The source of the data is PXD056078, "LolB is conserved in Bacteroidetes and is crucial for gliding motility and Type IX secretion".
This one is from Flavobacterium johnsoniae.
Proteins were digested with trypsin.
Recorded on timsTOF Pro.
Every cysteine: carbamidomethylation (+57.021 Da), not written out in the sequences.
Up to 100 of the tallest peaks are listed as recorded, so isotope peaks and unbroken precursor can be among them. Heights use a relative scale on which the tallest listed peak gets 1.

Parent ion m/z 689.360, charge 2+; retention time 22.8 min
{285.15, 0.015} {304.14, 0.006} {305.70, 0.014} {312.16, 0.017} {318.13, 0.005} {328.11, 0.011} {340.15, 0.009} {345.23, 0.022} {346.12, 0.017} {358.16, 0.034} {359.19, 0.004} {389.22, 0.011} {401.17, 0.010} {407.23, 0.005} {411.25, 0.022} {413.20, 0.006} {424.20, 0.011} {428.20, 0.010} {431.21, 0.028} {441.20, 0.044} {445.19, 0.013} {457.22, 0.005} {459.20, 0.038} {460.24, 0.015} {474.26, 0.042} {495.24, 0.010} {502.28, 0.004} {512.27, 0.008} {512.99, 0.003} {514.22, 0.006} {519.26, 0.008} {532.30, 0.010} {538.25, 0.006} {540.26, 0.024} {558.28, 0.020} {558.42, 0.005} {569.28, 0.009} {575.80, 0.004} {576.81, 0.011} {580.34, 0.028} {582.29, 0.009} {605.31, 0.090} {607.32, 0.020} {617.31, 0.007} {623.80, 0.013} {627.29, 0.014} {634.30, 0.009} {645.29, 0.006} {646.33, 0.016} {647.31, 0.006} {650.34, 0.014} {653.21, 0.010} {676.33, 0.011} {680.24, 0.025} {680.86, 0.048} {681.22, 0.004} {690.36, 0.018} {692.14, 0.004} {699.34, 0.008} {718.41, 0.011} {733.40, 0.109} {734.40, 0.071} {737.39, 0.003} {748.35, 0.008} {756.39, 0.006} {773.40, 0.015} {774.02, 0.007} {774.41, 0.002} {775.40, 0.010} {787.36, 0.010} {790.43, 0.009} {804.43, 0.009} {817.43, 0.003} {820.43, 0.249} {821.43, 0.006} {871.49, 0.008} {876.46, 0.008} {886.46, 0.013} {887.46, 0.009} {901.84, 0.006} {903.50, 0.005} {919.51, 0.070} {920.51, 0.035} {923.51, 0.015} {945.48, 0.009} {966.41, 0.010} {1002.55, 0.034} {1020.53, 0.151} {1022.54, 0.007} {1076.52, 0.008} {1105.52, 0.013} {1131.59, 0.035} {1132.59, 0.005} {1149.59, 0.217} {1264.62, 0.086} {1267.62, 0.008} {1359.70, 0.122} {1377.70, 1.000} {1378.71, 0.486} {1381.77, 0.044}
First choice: LDETVSKMEAVR
Confidence: secure, 99%
Modifications: none
Elemental formula: C57H100N16O21S
Monoisotopic mass: 1376.6970 Da
Share of listed intensity explained: 78%
Observed mass: 1376.705 Da
Order not fixed by the main ion series: E9-R12
Interpreted peaks:
474.26  y4
605.31  y5
733.40  y6
820.43  y7
919.51  y8
1020.53  y9
1149.59  y10
1264.62  y11
358.16  b3
459.20  b4
558.28  b5
645.29  b6
773.40  b7
1002.55  y9-H2O
1131.59  y10-H2O
623.80  y11-H2O++
340.15  b3-H2O
441.20  b4-H2O
540.26  b5-H2O
627.29  b6-H2O
756.39  b7-NH3
431.21  a4
617.31  a6
1377.70  p
328.11  DET-H2O internal
346.12  DET internal
445.19  DETV internal
734.40  y6 M+1
821.43  y7 M+1
920.51  y8 M+1
1132.59  y10-H2O M+1
1378.71  p M+1